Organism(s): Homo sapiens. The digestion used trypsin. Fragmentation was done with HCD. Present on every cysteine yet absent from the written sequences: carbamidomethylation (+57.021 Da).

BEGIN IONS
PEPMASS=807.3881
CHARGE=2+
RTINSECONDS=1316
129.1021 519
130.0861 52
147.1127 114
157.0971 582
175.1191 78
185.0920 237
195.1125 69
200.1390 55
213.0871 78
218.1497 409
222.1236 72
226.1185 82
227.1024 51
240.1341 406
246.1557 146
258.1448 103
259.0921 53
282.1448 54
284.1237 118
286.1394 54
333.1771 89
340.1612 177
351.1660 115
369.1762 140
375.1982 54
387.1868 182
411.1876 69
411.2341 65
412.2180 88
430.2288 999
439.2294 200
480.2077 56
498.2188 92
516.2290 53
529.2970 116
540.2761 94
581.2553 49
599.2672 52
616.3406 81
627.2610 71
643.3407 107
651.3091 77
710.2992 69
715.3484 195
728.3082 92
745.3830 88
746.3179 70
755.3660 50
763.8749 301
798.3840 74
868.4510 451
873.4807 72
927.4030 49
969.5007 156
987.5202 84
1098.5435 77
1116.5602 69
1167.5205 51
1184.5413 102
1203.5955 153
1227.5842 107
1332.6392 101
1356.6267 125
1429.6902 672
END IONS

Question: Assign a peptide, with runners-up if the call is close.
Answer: EKEEETPQNVPDAK
Probability correct: 99%

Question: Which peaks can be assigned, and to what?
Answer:
129.1021	y1-H2O
130.0861	y1-NH3
147.1127	y1
185.0920	internal PD-CO
200.1390	y2-H2O
213.0871	internal PD
218.1497	y2
226.1185	internal PQ
240.1341	b2-H2O
258.1448	b2
259.0921	internal EE
284.1237	internal PDA
333.1771	y3
340.1612	internal PQN
369.1762	b3-H2O
387.1868	b3
412.2180	y4-H2O
430.2288	y4
439.2294	internal PQNV
498.2188	b4-H2O
516.2290	b4
529.2970	y5
627.2610	b5-H2O
643.3407	y6
651.3091	internal PQNVPD
728.3082	b6-H2O
746.3179	b6
798.3840	p-H2O^2
868.4510	y8
969.5007	y9
1098.5435	y10
1167.5205	b10-NH3
1184.5413	b10
1227.5842	y11
1356.6267	y12

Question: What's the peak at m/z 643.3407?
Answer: Ion: y6. m/z: 643.3407. Corresponds to the last 6 residues (NVPDAK), charge 1+.